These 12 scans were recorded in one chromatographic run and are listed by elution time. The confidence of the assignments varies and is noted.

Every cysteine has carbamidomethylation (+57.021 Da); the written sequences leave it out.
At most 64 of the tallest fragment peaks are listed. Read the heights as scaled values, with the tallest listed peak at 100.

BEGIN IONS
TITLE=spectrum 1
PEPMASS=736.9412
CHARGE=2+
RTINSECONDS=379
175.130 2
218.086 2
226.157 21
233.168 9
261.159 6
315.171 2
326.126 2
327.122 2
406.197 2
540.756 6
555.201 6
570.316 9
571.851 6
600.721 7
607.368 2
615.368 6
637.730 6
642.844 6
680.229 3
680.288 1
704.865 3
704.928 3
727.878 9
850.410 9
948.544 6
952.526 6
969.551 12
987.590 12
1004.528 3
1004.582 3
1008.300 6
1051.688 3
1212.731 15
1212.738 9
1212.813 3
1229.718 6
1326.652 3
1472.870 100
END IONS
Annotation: 226.157 -> y2-18; 233.168 -> a2; 261.159 -> b2; 615.368 -> b11^2+; 987.590 -> y9; 1004.582 -> b9; 1212.731 -> y11; 1229.718 -> b11
Candidate: FLPKPVQHGPKPK (confidence 0.90)
Order taken from the database: F1-L2, P3-K4, P5-G9, P10-K11, P12-K13

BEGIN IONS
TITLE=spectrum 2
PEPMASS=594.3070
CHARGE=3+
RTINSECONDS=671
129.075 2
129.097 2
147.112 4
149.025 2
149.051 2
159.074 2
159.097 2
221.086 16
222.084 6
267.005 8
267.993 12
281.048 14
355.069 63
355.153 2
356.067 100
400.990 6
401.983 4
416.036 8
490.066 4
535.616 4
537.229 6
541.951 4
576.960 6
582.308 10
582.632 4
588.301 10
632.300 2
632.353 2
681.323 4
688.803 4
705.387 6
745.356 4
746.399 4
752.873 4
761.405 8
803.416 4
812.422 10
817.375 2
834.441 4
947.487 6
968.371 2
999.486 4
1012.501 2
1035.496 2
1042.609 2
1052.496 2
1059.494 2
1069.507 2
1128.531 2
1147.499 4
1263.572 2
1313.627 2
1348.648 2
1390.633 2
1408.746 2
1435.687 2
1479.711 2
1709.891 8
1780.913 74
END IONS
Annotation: 147.112 -> y1; 159.074 -> b2; 588.301 -> parent-18^3+; 632.300 -> y11-17^2+; 632.353 -> y5; 688.803 -> b13-17^2+; 705.387 -> b7; 745.356 -> b14-17^2+; 746.399 -> y6; 752.873 -> y13-17^2+; 761.405 -> y13^2+; 803.416 -> y14-17^2+; 834.441 -> b8; 947.487 -> y8; 1035.496 -> b10; 1059.494 -> y9-17; 1263.572 -> y11-17; 1709.891 -> y15
Candidate: ASTLKGFENSNEDLKK (confidence 0.99)
Order taken from the database: L4-F7, N9-S10, E12-K15

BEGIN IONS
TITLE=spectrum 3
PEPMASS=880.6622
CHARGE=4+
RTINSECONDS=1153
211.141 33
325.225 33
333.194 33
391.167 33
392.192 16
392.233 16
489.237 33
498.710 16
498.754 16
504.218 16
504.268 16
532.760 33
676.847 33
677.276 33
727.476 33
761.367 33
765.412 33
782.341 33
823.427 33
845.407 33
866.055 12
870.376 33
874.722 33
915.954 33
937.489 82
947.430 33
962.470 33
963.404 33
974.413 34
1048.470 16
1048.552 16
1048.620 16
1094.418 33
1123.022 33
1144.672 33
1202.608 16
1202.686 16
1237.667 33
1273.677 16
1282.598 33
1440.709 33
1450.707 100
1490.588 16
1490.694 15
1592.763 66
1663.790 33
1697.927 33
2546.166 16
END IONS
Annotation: 391.167 -> b4; 761.367 -> y16^2+; 937.489 -> y20^2+; 947.430 -> y10; 974.413 -> b11; 1282.598 -> y13; 1450.707 -> y15; 1592.763 -> y17; 1663.790 -> y18; 2546.166 -> y27
Candidate: GGFEVGSDGPAPSTGTNDPLAAAPAPTHSGANEPASSK (confidence 0.60) or something else (confidence 0.40)

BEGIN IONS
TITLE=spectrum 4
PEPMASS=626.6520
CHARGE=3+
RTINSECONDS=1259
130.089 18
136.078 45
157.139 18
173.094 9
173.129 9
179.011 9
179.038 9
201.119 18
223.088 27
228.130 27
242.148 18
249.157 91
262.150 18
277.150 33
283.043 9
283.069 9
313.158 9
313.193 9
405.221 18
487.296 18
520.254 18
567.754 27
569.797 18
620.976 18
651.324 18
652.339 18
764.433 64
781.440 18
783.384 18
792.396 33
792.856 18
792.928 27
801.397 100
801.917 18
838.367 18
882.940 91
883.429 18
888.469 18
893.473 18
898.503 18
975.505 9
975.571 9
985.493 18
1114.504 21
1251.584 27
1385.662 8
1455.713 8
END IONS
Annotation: 136.078 -> Y immonium; 173.094 -> internal-TA; 249.157 -> a2; 277.150 -> b2; 405.221 -> b3; 620.976 -> parent-17^3+; 764.433 -> y7; 792.396 -> y14-18^2+; 801.397 -> y14^2+; 882.940 -> y15^2+; 893.473 -> y8; 985.493 -> b8; 1114.504 -> b9; 1455.713 -> y13-18
Candidate: LYQNSHELELNFTAAK (confidence 0.90)
Order taken from the database: N4-L8, L10-K16

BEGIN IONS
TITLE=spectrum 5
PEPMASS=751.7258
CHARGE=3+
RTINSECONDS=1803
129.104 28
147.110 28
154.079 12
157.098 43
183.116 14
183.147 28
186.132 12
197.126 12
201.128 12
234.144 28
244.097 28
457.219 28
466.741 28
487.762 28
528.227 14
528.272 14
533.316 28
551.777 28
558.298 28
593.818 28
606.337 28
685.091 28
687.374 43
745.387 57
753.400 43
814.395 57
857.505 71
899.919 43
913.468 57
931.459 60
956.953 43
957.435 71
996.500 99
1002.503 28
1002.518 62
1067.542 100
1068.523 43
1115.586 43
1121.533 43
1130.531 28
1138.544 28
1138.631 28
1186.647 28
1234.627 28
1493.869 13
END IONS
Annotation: 147.110 -> y1; 234.144 -> y2; 558.298 -> b11^2+; 593.818 -> b12^2+; 606.337 -> y6; 745.387 -> b7; 753.400 -> y7; 814.395 -> b8-18; 913.468 -> b9-18; 931.459 -> b9; 996.500 -> y9; 1002.503 -> b10; 1067.542 -> y10; 1115.586 -> b11; 1121.533 -> y11-17; 1186.647 -> b12; 1234.627 -> y12-17
Candidate: KIEESASSVALAANEFATSLSK (confidence 0.90)
Order taken from the database: K1-S7, S8-V9, N14-E15, A17-L20

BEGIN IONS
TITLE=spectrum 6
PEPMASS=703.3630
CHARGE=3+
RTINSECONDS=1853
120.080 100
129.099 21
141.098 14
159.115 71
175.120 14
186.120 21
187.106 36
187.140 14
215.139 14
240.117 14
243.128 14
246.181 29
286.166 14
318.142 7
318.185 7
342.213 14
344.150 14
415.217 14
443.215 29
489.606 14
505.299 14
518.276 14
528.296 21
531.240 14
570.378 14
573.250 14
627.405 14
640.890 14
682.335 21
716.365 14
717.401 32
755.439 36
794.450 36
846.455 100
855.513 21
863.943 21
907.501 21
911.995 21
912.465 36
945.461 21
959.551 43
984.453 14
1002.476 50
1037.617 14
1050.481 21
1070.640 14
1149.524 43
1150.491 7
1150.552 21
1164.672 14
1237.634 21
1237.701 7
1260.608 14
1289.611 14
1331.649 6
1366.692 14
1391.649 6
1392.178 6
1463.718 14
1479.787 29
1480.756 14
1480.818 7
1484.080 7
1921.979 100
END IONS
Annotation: 120.080 -> F immonium; 159.115 -> a2; 187.106 -> b2; 246.181 -> y2; 415.217 -> y8-17^2+; 717.401 -> y7; 846.455 -> y8; 945.461 -> b9; 959.551 -> y9; 984.453 -> b10-18; 1002.476 -> b10; 1149.524 -> b11; 1391.649 -> b13; 1921.979 -> y18
Candidate: VSDDKIDTAGFLEASEALVK (confidence 0.90)
Order taken from the database: V1-S2, D3-A9, A14-L18, V19-K20

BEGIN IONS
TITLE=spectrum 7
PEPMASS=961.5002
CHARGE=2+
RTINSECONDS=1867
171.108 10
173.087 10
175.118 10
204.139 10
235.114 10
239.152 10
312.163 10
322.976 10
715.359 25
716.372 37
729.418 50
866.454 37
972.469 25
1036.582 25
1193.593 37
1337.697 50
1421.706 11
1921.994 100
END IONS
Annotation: 175.118 -> y1; 729.418 -> y7; 866.454 -> y8; 1036.582 -> y10; 1193.593 -> b11; 1337.697 -> y13; 1421.706 -> b13; 1921.994 -> parent
Candidate: GIWDIDSVVAHPMGVAVR (confidence 0.90)
Order taken from the database: G1-I5, D6-V8, V9-A10, P12-M13, G14-V17

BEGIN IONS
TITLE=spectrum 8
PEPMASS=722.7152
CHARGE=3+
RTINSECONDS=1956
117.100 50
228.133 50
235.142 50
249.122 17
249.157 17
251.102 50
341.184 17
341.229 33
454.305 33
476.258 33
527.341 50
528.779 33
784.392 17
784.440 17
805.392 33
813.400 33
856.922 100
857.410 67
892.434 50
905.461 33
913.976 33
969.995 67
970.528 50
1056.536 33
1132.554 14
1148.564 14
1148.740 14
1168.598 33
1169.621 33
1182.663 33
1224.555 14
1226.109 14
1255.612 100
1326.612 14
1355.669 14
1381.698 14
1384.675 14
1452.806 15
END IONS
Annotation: 228.133 -> b2; 454.305 -> b4; 813.400 -> y13^2+; 856.922 -> y14^2+; 892.434 -> y7; 969.995 -> y16^2+; 1168.598 -> y9; 1255.612 -> y10; 1384.675 -> y11
Candidate: VQLLSQIESLYTEEETKR (confidence 0.90)
Order taken from the database: V1-Q2, Q6-I7, L10-Y11, T12-R18

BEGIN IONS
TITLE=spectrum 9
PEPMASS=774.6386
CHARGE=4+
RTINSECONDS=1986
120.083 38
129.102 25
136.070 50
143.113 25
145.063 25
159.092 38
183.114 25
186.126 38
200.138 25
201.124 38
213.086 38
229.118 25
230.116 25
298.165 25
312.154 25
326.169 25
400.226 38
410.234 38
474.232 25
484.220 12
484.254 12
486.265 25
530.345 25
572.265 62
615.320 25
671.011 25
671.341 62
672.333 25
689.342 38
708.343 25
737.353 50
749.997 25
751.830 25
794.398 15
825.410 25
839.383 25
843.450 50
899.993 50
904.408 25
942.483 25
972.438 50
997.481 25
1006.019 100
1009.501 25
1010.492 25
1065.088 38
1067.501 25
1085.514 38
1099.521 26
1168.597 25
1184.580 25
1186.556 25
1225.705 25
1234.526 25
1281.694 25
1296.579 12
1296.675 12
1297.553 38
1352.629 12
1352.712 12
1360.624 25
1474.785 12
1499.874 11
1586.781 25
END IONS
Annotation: 129.102 -> y1-18; 200.138 -> y3-17^2+; 326.169 -> internal-IPD; 530.345 -> y4; 572.265 -> b5; 671.011 -> y17^3+; 671.341 -> b6; 737.353 -> y12^2+; 843.450 -> y14^2+; 899.993 -> y15^2+; 972.438 -> b9; 1006.019 -> y17^2+; 1067.501 -> b10-18; 1085.514 -> b10; 1099.521 -> y9-17; 1184.580 -> y20^2+; 1360.624 -> y11; 1586.781 -> y13
Candidate: SQDLQVGDEIPDLVLLDEDENEVNLRK (confidence 0.90)
Order taken from the database: S1-Q5, D8-E9, P11-D12, D17-V23, N24-K27

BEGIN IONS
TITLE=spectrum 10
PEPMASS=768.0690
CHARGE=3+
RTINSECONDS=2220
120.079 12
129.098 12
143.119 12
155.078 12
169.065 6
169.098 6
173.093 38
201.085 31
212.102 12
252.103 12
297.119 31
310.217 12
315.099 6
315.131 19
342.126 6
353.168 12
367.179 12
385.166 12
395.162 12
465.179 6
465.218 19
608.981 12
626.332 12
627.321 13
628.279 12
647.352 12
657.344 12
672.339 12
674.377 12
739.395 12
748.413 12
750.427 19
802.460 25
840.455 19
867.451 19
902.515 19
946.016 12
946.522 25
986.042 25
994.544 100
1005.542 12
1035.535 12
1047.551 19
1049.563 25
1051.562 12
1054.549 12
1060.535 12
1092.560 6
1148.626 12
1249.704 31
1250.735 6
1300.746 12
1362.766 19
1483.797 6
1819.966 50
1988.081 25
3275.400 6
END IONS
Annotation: 120.079 -> F immonium; 169.098 -> internal-PA; 173.093 -> a2; 201.085 -> b2; 212.102 -> internal-NP; 297.119 -> b3-18; 315.131 -> b3; 395.162 -> b4-17; 465.218 -> b5-18; 802.460 -> y14^2+; 946.016 -> y17^2+; 946.522 -> y17^2+ 13C; 986.042 -> y18-17^2+; 994.544 -> y18^2+; 1049.563 -> y9; 1051.562 -> y19^2+; 1148.626 -> y10; 1362.766 -> y12; 1819.966 -> y16; 1988.081 -> y18
Candidate: EANPASEQLLTVFVDKLANDK (confidence 0.90)
Order taken from the database: E1-A2, S6-E7, Q8-L9, L10-T11, F13-K21

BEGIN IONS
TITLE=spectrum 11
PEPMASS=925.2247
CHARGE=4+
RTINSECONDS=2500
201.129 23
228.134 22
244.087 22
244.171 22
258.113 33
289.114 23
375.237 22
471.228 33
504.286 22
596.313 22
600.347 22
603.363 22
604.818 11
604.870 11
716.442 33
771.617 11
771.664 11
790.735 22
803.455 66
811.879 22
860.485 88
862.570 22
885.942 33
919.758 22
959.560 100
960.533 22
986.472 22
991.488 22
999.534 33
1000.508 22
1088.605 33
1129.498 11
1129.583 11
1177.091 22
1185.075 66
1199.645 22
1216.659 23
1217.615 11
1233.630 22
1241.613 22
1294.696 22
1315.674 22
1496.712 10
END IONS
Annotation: 228.134 -> internal-NL; 375.237 -> y3; 504.286 -> y4; 716.442 -> y6; 803.455 -> y7; 860.485 -> y8; 885.942 -> b16^2+; 959.560 -> y9; 1088.605 -> y10; 1185.075 -> b21^2+; 1199.645 -> y11-17; 1216.659 -> y11; 1241.613 -> b22^2+
Candidate: LADEDDKVDKVIDSNLQVQQDLQEVGSLVESLR (confidence 0.90)
Order taken from the database: L1-L16, Q17-D21, L28-V29, S31-R33

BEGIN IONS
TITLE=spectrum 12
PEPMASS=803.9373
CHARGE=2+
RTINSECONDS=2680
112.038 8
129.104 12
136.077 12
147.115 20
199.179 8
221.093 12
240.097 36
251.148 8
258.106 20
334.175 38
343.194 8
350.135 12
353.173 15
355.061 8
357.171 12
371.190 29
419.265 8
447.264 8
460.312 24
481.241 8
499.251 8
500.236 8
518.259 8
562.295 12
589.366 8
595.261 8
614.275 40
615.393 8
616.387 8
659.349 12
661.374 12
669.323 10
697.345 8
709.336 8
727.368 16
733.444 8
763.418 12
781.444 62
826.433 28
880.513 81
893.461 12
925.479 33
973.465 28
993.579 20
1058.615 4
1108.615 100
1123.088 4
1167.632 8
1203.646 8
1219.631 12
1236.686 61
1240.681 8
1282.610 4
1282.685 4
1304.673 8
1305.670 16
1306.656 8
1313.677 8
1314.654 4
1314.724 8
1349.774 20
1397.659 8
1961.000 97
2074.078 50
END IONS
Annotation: 147.115 -> y1; 240.097 -> b2-18; 258.106 -> b2; 343.194 -> a3; 371.190 -> b3; 460.312 -> y4; 481.241 -> b4-18; 499.251 -> b4; 589.366 -> y5-18; 614.275 -> b5; 727.368 -> b6; 781.444 -> y7; 826.433 -> b7; 880.513 -> y8; 993.579 -> y9; 1108.615 -> y10; 1236.686 -> y11; 1349.774 -> y12
Candidate: (ac)-SQLQDLVSSFTLVK (confidence 0.99)
Order taken from the database: S1-Q2, S8-F10, T11-V13

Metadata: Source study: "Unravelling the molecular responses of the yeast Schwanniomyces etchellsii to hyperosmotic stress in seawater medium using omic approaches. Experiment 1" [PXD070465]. Recorded for this sample: organism: Schwanniomyces etchellsii; strain: CECT 11406; material: yeast cells. The peptides come from proteins digested with trypsin. Spectra from TripleTOF 6600+.